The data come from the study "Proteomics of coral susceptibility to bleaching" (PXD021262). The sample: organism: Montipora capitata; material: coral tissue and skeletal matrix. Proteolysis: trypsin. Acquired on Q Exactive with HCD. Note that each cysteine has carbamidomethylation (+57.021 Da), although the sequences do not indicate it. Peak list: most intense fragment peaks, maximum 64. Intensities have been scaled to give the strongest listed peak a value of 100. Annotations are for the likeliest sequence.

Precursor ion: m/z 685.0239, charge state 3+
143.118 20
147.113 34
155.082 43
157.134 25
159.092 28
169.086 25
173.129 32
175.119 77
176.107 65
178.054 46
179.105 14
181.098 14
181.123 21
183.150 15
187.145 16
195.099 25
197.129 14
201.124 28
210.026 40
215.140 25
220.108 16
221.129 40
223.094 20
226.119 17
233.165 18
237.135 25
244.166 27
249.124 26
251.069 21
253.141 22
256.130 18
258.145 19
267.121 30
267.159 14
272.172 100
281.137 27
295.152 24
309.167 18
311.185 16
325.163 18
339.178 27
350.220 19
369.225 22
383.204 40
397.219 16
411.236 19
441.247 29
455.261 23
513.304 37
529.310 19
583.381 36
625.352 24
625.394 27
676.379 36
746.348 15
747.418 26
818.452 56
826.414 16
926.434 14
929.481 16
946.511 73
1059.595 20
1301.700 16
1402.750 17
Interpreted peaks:
- y1, 175.119
- a2, 221.129
- b2, 249.124
- internal-TPG, 256.130
- y2, 272.172
- y3-18, 383.204
- internal-QIQA, 441.247
- y4, 529.310
- y5, 676.379
- y6, 747.418
- y7, 818.452
- y8-17, 929.481
- y8, 946.511
- y9, 1059.595
- y11, 1301.700
- y12, 1402.750
Likeliest peptide: FTPGTFTNQIQAAFKEPR - 99%
Elemental formula: C94H141N25O27
Mass error: +3.4 ppm
Measured neutral mass: 2052.050 Da